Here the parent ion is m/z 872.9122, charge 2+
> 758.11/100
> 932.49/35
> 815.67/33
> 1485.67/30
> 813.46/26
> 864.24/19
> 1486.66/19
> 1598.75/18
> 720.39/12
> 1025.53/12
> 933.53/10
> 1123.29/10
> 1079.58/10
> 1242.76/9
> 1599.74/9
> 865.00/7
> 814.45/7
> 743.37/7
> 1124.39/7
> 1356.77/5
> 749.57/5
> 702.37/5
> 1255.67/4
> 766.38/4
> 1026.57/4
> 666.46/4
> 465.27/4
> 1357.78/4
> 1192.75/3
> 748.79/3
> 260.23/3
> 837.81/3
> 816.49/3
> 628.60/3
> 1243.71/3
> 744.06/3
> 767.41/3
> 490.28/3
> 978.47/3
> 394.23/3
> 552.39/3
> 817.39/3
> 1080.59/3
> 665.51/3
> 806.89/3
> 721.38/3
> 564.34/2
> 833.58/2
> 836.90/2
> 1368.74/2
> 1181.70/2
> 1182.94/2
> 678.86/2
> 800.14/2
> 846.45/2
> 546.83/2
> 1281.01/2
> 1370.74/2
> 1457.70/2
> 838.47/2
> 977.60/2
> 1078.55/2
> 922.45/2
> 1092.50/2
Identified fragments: 260.23 [y2]; 666.46 [y5]; 813.46 [y6]; 1025.53 [y8]; 1181.70 [y9]; 758.11 [y12 2+]; 815.67 [y13 2+]; 394.23 [b3]; 465.27 [b4]; 564.34 [b5]; 720.39 [b6]; 817.39 [b7]; 932.49 [b8]; 1079.58 [b9]; 1242.76 [b10]; 1356.77 [b11]; 1485.67 [b12]; 1598.75 [b13]; 702.37 [b6-H2O]; 1457.70 [a12]; 864.24 [precursor-H2O 2+]; 721.38 [b6 isotope]; 814.45 [y6 isotope]; 933.53 [b8 isotope]; 1026.57 [y8 isotope]; 1080.59 [b9 isotope]; 1243.71 [b10 isotope]; 1357.78 [b11 isotope]; 1486.66 [b12 isotope]; 1599.74 [b13 isotope]
Likeliest peptide: DDYAVRPDFYNELK 0.99
Mods: none
Elemental formula: C79H113N19O26
Theoretical neutral mass: 1743.8104 Da
Matched intensity: 78%
Bonds covered: 13 of 13
Precursor neutral mass: 1743.810 Da
Stretches of unproven order: none

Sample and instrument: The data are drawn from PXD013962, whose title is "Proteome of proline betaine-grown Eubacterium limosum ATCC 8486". Biological source: Eubacterium limosum. Protein digestion was performed with trypsin. Spectra from Orbitrap Fusion. Expect fragment mass errors of up to 0.5 m/z.